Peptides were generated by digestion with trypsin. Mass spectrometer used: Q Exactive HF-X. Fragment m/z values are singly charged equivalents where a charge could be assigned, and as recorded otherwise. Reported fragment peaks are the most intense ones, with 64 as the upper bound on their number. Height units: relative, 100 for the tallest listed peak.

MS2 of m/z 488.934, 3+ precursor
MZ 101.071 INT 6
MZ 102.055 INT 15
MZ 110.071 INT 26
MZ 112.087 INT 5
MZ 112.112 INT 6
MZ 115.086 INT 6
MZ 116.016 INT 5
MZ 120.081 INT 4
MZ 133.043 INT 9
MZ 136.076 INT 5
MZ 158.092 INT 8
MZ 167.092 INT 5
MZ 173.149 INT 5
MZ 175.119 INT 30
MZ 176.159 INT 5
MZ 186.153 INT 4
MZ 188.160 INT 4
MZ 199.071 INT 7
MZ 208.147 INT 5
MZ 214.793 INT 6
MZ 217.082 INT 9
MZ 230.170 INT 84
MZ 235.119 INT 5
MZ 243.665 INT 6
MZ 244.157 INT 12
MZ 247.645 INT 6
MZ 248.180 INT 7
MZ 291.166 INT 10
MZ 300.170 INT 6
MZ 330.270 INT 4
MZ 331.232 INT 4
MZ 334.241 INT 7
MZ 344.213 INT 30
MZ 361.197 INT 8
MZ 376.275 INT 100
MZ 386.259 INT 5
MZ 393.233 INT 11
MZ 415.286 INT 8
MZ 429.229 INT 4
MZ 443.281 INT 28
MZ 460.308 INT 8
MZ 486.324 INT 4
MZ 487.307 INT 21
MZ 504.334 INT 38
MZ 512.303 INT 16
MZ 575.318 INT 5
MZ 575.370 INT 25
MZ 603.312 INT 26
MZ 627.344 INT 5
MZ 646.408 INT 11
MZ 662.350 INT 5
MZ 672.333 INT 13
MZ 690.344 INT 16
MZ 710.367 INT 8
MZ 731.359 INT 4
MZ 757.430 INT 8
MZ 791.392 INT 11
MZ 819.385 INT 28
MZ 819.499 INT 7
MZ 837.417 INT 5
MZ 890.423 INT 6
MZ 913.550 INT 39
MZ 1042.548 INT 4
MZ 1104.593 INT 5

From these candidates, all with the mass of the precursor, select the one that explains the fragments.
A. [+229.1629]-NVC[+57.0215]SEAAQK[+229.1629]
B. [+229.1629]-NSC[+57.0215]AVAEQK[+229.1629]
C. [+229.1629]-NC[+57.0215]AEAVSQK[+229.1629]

A, peptide [+229.1629]-NVC[+57.0215]SEAAQK[+229.1629].

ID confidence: confident, 99%
Fragment annotation:
- y1, 376.275
- whole tag, 230.170
- y2, 504.334
- b1, 344.213
- b5, 819.385
- b2, 443.281
- b3, 603.312
- y3, 575.370
- y2-17, 487.307
- b4, 690.344
- imm(E), 102.055
- b4-18, 672.333
- y2-17^2, 244.157
- a5, 791.392
- y4, 646.408
- internal-SE, 217.082
- imm(C(cam)), 133.043
- a2, 415.286
- internal-SE-18, 199.071
- b6, 890.423
- imm(Q), 101.071
- a3, 575.318
- a4, 662.350
- y2-18, 486.324